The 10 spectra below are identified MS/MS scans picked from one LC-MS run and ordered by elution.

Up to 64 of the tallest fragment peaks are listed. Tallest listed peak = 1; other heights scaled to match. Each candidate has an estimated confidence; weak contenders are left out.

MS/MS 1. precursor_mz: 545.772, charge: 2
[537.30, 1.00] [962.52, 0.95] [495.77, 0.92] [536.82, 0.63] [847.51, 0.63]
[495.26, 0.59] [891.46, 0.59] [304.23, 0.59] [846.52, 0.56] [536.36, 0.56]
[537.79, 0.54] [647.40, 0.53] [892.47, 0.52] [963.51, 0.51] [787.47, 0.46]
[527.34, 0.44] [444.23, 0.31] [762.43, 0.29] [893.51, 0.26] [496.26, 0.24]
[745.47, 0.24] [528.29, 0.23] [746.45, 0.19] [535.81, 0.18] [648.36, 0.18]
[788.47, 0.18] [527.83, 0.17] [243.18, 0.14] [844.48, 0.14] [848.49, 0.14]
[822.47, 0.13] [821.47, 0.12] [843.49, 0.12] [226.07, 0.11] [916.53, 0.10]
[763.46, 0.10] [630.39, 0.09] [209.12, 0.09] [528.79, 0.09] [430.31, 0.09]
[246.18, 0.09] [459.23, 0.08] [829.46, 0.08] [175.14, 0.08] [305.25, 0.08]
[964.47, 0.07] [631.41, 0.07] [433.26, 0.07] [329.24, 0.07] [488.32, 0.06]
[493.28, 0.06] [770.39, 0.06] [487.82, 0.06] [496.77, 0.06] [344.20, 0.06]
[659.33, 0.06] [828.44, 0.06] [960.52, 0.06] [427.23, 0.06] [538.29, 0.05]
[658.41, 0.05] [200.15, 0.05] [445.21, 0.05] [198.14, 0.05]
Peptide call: KAEDTLEER
Certainty: 99%
Peak labels:
175.14 → y1+
200.15 → b2+
304.23 → y2+
329.24 → b3+
427.23 → b4-NH3+
433.26 → y3+
444.23 → b4+
445.21 → b4+ M+1
527.34 → b5-H2O+
536.82 → parent-H2O++
630.39 → y5-NH3+ or a6+
647.40 → y5+
648.36 → y5+ M+1
658.41 → b6+
745.47 → y6-NH3+
762.43 → y6+
763.46 → y6+ M+1
770.39 → b7-NH3+
787.47 → b7+
788.47 → b7+ M+1
891.46 → y7+
916.53 → b8+
962.52 → y8+
963.51 → y8+ M+1

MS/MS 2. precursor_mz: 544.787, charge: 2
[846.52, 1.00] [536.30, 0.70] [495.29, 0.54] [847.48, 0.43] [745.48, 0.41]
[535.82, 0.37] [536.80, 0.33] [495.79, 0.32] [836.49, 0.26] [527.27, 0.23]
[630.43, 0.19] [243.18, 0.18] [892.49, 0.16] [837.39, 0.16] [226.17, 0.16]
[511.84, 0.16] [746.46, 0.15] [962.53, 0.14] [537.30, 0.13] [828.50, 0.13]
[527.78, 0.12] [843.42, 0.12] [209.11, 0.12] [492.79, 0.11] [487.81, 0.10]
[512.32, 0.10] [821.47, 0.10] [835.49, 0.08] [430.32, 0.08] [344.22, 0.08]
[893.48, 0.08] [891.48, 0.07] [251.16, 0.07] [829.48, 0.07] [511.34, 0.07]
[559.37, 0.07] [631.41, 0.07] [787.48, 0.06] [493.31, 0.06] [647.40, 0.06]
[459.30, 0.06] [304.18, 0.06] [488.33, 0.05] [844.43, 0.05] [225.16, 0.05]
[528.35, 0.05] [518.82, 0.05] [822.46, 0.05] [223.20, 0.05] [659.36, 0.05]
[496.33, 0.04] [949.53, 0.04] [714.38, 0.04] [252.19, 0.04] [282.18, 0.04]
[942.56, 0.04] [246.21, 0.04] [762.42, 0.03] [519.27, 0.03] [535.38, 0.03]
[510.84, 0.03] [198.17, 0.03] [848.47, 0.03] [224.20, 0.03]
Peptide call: NKTDAEAAIR
Certainty: 98%
Peak labels:
225.16 → b2-H2O+
226.17 → b2-NH3+
243.18 → b2+
344.22 → b3+
430.32 → y4+
459.30 → b4+
487.81 → y9++
512.32 → b5-H2O+
535.82 → parent-H2O++
559.37 → y5+
630.43 → y6+
659.36 → b6+
745.48 → y7+
746.46 → y7+ M+1
828.50 → y8-H2O+
846.52 → y8+
847.48 → y8+ M+1

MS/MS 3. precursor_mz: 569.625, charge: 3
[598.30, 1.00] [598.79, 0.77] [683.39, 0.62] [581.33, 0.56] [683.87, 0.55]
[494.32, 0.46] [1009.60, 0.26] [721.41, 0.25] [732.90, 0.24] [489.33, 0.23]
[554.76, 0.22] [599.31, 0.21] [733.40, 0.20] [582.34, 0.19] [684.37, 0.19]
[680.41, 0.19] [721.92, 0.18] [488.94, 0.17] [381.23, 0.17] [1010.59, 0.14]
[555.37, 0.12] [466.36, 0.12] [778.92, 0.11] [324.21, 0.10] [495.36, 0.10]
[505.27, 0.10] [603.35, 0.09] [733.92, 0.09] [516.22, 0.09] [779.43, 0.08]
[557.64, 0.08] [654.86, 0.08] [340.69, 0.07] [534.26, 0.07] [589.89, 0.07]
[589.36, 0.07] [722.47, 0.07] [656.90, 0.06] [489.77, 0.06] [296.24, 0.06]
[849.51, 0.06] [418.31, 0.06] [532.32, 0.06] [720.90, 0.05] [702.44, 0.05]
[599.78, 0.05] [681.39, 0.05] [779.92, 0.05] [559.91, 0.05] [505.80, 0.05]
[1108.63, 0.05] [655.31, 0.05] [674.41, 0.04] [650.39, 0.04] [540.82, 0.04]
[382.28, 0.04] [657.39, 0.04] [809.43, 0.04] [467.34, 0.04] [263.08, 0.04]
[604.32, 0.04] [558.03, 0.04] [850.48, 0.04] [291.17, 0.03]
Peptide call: ELVGLRDDEVYEAAK
Certainty: 99%
Peak labels:
291.17 → y5++
324.21 → b3-H2O+
340.69 → y6++
381.23 → b4-H2O+
382.28 → b4-H2O+ M+1
418.31 → y4+
488.94 → y13+++
494.32 → b5-H2O+
495.36 → b5-H2O+ M+1
505.27 → b9-H2O++
554.76 → b10-H2O++
581.33 → y5+
582.34 → y5+ M+1
598.30 → y10++
650.39 → b6-H2O+
654.86 → y11++
680.41 → y6+
681.39 → y6+ M+1
683.39 → y12++
732.90 → y13++
809.43 → y7+
1108.63 → b10-H2O+

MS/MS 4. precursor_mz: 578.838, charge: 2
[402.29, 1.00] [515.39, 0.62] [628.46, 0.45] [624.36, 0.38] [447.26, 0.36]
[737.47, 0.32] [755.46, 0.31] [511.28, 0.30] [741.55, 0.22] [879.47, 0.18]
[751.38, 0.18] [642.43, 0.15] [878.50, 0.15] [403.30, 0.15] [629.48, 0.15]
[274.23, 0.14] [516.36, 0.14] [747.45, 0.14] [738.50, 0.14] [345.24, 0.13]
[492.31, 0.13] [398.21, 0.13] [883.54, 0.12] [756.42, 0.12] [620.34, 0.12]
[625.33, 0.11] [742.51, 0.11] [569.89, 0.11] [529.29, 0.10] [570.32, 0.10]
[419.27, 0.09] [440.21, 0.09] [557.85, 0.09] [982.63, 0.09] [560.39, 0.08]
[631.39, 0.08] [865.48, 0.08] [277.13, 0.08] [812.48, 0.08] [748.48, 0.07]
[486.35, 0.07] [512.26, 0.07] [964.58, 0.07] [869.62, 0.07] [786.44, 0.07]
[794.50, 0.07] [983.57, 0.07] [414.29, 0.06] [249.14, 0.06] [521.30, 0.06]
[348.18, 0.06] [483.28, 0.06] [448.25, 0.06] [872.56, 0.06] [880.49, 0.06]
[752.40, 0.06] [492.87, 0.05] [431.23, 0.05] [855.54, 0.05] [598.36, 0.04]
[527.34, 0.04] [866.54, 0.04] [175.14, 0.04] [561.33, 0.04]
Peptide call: ESAQLLLGAVR
Certainty: 99%
Peak labels:
175.14 → y1+
274.23 → y2+
345.24 → y3+
398.21 → b4-H2O+
402.29 → y4+
403.30 → y4+ M+1
511.28 → b5-H2O+
515.39 → y5+
516.36 → y5+ M+1
529.29 → b5+
569.89 → parent-H2O++
624.36 → b6-H2O+
628.46 → y6+
629.48 → y6+ M+1
642.43 → b6+
737.47 → b7-H2O+
738.50 → b7-H2O+ M+1
741.55 → y7+
742.51 → y7+ M+1
755.46 → b7+
756.42 → b7+ M+1
794.50 → b8-H2O+
812.48 → b8+
855.54 → a9+
865.48 → b9-H2O+
869.62 → y8+
883.54 → b9+
964.58 → b10-H2O+
982.63 → b10+
983.57 → b10+ M+1

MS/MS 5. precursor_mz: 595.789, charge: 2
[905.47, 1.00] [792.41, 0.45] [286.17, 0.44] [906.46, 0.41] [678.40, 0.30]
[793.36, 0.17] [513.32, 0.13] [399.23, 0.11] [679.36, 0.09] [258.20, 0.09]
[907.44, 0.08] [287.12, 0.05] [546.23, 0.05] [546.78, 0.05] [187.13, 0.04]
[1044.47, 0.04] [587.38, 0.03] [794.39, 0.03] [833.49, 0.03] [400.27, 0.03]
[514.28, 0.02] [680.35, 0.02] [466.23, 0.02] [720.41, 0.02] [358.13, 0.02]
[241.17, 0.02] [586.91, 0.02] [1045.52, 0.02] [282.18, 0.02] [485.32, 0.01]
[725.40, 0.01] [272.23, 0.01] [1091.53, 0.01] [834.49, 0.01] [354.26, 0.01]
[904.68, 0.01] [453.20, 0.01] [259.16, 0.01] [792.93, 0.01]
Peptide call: VWINPDC[+45.9877]GLK
Certainty: 90%
Peak labels:
258.20 → a2+
286.17 → b2+
399.23 → b3+
400.27 → b3+ M+1
466.23 → y4+
513.32 → b4+
514.28 → b4+ M+1
546.23 → y9++
678.40 → y6+
679.36 → y6+ M+1
725.40 → b6+
792.41 → y7+
905.47 → y8+
906.46 → y8+ M+1
1044.47 → b9+
1045.52 → b9+ M+1

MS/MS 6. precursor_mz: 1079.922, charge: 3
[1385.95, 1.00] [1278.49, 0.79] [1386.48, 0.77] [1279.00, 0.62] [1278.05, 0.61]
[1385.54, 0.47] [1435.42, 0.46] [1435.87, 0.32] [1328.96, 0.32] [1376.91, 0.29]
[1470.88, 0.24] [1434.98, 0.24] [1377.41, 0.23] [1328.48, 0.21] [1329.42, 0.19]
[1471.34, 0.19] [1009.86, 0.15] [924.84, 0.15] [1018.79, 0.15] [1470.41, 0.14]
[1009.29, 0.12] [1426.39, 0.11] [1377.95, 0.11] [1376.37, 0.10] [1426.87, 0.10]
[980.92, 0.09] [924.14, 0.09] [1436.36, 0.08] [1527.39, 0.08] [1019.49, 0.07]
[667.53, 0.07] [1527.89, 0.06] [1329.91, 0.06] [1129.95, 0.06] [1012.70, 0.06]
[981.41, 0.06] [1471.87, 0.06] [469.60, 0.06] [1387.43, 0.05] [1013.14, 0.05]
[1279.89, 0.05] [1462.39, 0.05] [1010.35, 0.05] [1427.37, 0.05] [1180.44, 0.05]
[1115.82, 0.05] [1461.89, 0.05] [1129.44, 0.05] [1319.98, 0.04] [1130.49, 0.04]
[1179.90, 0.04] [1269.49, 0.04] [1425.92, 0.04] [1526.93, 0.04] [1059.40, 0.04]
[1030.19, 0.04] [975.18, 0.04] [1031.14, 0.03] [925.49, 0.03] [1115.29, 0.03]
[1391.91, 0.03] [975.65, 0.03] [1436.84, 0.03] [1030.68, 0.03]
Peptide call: GQLAVNTPVEIVGIRPTQTTTVTSIETFHK
Certainty: 90%
Peak labels:
924.14 → y16++ or y25+++
980.92 → y17++ or y27+++
1009.29 → y18++
1115.29 → y20++
1179.90 → y21++
1278.05 → y23++
1279.00 → b13+
1279.89 → b13+ M+1
1328.48 → y24++
1376.37 → y25-H2O++
1385.54 → y25++
1391.91 → b14+
1434.98 → y26++
1470.41 → y27++
1526.93 → y28++

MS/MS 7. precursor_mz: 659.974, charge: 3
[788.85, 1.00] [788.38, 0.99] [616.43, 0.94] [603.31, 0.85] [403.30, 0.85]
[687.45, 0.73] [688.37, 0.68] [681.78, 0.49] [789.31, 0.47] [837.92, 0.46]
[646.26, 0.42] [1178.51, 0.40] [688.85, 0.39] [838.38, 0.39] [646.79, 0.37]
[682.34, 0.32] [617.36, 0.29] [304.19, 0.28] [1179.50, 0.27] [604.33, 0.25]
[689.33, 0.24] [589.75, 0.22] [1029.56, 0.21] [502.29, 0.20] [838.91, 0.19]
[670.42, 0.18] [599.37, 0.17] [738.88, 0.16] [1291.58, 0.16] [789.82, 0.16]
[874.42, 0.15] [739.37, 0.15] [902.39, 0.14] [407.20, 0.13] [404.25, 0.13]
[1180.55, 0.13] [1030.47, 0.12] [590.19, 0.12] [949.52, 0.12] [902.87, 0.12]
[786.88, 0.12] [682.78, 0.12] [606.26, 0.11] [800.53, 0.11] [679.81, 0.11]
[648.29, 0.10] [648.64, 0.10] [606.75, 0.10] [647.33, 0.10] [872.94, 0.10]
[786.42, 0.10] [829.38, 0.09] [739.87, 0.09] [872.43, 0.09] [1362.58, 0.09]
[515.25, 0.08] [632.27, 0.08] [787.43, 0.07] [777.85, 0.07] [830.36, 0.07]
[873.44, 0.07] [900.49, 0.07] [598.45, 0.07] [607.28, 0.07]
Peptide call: YAGDPVPEAEC[+45.9877]LANVVER
Certainty: 90%
Peak labels:
304.19 → y2+
403.30 → y3+
404.25 → y3+ M+1
407.20 → b4+
502.29 → y4+
515.25 → b10++
589.75 → b11++
598.45 → y5-H2O+
599.37 → y5-NH3+
603.31 → b6+
604.33 → b6+ M+1
616.43 → y5+
617.36 → y5+ M+1
646.26 → b12++
670.42 → y6-NH3+
681.78 → b13++
687.45 → y6+
738.88 → b14++
786.88 → y14++
788.38 → b15++
800.53 → y7+
829.38 → b8+
837.92 → b16++
872.43 → y16++
900.49 → b9+
902.39 → b17++
949.52 → y8+
1029.56 → b10+
1030.47 → b10+ M+1
1178.51 → b11+
1179.50 → b11+ M+1
1291.58 → b12+
1362.58 → b13+

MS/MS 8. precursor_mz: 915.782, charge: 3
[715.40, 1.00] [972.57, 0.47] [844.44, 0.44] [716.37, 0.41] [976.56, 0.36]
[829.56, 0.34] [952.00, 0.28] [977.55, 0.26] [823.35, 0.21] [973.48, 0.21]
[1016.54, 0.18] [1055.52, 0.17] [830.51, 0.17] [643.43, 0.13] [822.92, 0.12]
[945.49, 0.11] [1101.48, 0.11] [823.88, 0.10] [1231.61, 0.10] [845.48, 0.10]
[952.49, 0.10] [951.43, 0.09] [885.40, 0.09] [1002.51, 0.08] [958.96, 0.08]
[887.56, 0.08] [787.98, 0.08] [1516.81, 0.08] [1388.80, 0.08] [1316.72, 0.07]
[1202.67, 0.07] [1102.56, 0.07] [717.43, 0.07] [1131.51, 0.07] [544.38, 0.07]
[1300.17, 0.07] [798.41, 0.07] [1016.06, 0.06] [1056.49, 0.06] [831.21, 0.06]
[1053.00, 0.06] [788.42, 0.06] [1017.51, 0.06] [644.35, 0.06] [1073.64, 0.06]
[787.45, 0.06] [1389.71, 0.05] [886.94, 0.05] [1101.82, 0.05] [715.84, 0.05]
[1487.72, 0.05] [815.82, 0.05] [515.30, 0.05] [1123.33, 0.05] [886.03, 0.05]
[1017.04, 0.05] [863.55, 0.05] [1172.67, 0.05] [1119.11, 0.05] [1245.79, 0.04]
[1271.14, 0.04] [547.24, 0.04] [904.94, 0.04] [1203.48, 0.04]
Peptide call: LGIPYVWFPATAAEGAEGAEPAGDEVK
Certainty: 99%
Peak labels:
544.38 → b5+
547.24 → y5+
643.43 → b6+
644.35 → b6+ M+1
715.40 → y7+
787.45 → b15++
823.35 → b16++
829.56 → b7+
830.51 → b7+ M+1
844.44 → y8+
845.48 → y8+ M+1
885.40 → y19++
887.56 → b17++
951.43 → b19++
958.96 → y20++
972.57 → y10+
973.48 → y10+ M+1
976.56 → b8+
977.55 → b8+ M+1
1016.06 → b20++
1055.52 → b21-H2O++ or b9-H2O+
1073.64 → b9+
1101.48 → y11+ or y22++
1172.67 → y12+
1231.61 → y24++
1245.79 → b11+
1300.17 → b26++
1516.81 → b14+

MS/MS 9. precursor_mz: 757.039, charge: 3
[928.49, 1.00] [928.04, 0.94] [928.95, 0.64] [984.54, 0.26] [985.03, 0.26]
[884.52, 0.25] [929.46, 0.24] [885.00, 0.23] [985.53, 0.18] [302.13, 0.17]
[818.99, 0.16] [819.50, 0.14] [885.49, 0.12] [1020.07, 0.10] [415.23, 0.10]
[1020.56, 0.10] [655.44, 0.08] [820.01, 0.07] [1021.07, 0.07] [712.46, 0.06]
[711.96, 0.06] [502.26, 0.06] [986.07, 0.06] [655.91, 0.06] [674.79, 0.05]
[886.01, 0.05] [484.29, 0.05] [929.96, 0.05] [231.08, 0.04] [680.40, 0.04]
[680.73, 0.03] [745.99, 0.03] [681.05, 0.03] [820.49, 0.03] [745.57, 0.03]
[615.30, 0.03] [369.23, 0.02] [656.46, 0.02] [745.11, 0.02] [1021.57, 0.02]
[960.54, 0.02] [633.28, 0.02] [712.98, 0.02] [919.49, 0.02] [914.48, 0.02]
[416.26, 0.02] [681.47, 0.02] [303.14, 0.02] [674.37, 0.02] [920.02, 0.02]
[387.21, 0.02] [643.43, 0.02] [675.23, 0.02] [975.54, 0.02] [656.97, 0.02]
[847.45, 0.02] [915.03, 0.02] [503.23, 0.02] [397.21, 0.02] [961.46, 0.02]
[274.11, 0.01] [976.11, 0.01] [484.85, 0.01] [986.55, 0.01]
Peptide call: DDALSMDVLNDLVAHGVEEVK
Certainty: 90%
Peak labels:
231.08 → b2+
302.13 → b3+
415.23 → b4+
416.26 → b4+ M+1
502.26 → b5+
503.23 → b5+ M+1
615.30 → b6-H2O+
633.28 → b6+
655.44 → y12++
711.96 → y13++
818.99 → y15++
884.52 → y16++
928.04 → y17++
960.54 → b9+
961.46 → b9+ M+1
984.54 → y18++
1020.07 → y19++

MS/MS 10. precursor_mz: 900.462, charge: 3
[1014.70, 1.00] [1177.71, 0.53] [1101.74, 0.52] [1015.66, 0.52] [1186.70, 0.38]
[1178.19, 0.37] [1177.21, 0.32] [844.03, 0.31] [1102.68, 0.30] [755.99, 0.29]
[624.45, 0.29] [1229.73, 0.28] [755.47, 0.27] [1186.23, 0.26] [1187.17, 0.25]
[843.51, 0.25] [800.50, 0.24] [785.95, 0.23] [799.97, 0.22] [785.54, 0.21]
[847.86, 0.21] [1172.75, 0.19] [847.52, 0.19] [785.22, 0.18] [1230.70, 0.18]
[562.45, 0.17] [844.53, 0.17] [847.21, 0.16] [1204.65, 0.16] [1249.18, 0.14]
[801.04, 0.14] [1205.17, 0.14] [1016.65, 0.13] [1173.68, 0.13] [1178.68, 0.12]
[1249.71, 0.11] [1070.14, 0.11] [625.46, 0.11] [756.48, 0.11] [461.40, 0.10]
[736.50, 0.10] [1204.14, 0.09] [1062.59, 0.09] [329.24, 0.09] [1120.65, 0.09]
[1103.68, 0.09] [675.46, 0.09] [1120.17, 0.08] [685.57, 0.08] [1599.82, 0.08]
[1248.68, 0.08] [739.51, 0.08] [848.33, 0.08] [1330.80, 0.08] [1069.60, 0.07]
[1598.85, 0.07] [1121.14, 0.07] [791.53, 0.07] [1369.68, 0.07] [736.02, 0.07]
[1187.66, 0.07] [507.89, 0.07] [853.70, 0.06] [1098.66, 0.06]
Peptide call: AAWPVVDPYVEAATGASPELLTWAGK
Certainty: 99%
Peak labels:
329.24 → b3+
461.40 → y4+
507.89 → y9++
562.45 → y5+
624.45 → b6+
625.46 → b6+ M+1
675.46 → y6+
685.57 → b13++
736.02 → b14++
739.51 → b7+
755.47 → b15-H2O++
799.97 → b16++
843.51 → b17++
1014.70 → y9+
1015.66 → y9+ M+1
1069.60 → b21++
1098.66 → b10+
1101.74 → y10+
1102.68 → y10+ M+1
1120.17 → b22++
1172.75 → y11+
1173.68 → y11+ M+1
1177.21 → y23-H2O++
1186.23 → y23++
1229.73 → y12+
1230.70 → y12+ M+1
1248.68 → b24++
1330.80 → y13+
1369.68 → b13+
1598.85 → b16+
1599.82 → b16+ M+1

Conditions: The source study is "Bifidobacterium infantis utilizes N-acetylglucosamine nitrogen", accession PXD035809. The study covers Bifidobacterium longum subsp. infantis and Bifidobacterium longum subsp. infantis ATCC 15697 = JCM 1222 = DSM 20088. Mid-exponential cell pellets, PBS-washed, lysed in SDS and sonicated; S-Trap reduction, alkylation and trypsin digestion; ZipTip C18 cleanup; Easy-nLC 1000 nanoLC on Orbitrap Fusion, label-free, PEAKS search with 15N as a variable modification. enzyme=trypsin. The peptides were measured on Orbitrap Fusion. Expect fragment mass errors of up to 0.5 m/z.